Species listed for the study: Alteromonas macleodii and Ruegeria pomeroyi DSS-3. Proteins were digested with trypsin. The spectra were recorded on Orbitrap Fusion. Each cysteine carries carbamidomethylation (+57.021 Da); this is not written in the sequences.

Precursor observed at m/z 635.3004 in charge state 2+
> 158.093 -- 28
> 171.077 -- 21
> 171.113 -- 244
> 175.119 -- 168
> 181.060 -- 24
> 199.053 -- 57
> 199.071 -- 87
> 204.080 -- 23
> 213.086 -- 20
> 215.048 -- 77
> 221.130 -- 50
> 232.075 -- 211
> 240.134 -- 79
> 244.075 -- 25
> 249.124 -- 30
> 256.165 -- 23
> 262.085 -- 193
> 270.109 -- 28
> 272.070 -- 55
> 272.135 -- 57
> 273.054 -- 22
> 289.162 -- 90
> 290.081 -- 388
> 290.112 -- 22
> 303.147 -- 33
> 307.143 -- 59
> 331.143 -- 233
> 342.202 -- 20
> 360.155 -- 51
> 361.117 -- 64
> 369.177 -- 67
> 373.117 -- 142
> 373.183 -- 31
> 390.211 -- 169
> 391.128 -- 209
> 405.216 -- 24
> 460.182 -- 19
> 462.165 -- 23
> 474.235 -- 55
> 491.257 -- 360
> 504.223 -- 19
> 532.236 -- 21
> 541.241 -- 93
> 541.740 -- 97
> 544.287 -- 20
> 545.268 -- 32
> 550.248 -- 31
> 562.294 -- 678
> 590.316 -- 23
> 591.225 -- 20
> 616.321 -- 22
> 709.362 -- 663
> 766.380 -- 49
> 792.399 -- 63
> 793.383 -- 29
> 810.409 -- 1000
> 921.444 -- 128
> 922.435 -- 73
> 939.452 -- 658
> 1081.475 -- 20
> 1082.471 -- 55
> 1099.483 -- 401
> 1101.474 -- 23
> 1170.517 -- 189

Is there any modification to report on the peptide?
Modifications to report: none.

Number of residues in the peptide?
11 residues in total.

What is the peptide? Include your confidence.
VACETFATTNR
Probability: 99%

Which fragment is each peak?
y1 at 175.119, y2 at 289.162, y3 at 390.211, y4 at 491.257, y5 at 562.294, y6 at 709.362, y7 at 810.409, y8 at 939.452, y9 at 1099.483, y9^2+ at 550.248, y10 at 1170.517, b2 at 171.113, b3 at 331.143, b4 at 460.182, y1-NH3 at 158.093, y2-NH3 at 272.135, y3-NH3 at 373.183, y4-NH3 at 474.235, y5-H2O at 544.287, y5-NH3 at 545.268, y7-H2O at 792.399, y7-NH3 at 793.383, y8-H2O at 921.444, y9-H2O at 1081.475, y9-H2O^2+ at 541.241, a3 at 303.147, internal AC-CO at 204.080, internal TF-CO at 221.130, internal AC at 232.075, internal TF at 249.124, internal CE-CO at 262.085, internal CE-H2O at 272.070, internal CE at 290.081, internal ACE at 361.117, internal CET-H2O at 373.117, internal CET at 391.128, internal ACET at 462.165, y9-H2O^2+ 13C at 541.740

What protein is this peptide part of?
S-adenosylmethionine synthase (metK, Q5LLL2, Ruegeria pomeroyi), residues 42 to 52.